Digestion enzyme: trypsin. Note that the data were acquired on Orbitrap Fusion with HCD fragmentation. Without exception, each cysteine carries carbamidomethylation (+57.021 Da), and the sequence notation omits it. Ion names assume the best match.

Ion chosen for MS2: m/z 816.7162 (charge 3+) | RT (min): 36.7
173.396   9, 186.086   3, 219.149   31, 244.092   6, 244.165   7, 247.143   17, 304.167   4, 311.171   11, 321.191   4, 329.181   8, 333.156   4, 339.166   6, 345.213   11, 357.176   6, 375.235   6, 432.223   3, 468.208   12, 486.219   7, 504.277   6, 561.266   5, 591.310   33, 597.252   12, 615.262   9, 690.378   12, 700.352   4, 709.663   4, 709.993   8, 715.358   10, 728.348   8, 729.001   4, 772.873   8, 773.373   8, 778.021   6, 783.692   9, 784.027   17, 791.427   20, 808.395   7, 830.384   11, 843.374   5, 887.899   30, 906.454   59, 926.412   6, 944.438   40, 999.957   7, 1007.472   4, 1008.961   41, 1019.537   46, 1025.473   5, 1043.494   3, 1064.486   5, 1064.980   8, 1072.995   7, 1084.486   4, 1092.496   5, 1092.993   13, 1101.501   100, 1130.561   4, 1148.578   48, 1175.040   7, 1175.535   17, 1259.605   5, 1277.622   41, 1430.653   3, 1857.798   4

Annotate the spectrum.
y2 +PK: 244.165
y3 +T: 345.213
y12^2+: 715.358
y14^2+ +DD: 830.384
y15^2+ +D: 887.899
y16^2+ +L: 944.438
y17^2+ +E: 1008.961
y18^2+ +Q: 1072.995
y19^2+ +G: 1101.501
y20^2+ +F: 1175.040
y20^3+: 783.692
b2 +VF: 247.143
b3 +G: 304.167
b4 +Q: 432.223
b5 +E: 561.266
b14^2+: 772.873
y8-NH3: 1043.494
y17-H2O^2+: 999.957
y18-NH3^2+: 1064.486
y19-H2O^2+: 1092.496
y19-NH3^2+: 1092.993
a2: 219.149
internal GQ: 186.086
internal FGQ: 333.156
b14^2+ isotope: 773.373
y20^3+ isotope: 784.027
y18-NH3^2+ isotope: 1064.980
y20^2+ isotope: 1175.535

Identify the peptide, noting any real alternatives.
#1 VFGQELDDDGNVVREWEDTPK, probability 0.99
Probably mixed in: EGGLEELDTVSESLR (2+), giving b3 244.092, b4 357.176, y3 375.235, b5 486.219, y4 504.277, y5 591.310, b6 615.262, y6 690.378, b7 728.348, y7 791.427, b8 843.374, y8 906.454, y9 1019.537, y10 1148.578, y11 1277.622